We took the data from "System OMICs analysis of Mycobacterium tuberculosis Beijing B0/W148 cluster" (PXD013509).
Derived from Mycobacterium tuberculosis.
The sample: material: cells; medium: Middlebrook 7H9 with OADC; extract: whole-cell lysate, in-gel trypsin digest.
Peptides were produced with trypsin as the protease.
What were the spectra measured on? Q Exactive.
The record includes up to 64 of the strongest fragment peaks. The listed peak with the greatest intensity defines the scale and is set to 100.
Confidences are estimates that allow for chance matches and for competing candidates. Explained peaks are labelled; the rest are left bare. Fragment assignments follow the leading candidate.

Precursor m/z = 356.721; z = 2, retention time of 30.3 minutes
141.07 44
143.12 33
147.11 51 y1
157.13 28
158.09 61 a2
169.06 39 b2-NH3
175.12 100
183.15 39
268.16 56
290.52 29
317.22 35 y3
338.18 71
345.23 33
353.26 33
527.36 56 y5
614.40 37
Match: NAPIAVK (very likely)
Elemental formula: C32H57N9O9
Bond coverage: 3 of 6
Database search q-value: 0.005
Protein: Carbamoyl phosphate synthase large chain (carB, P9WPK3)
Protein positions: 909-915
Organism: Mycobacterium tuberculosis
Measured neutral mass: 711.427 Da
Order not fixed by the main ion series: N1-A2, P3-I4, A5-V6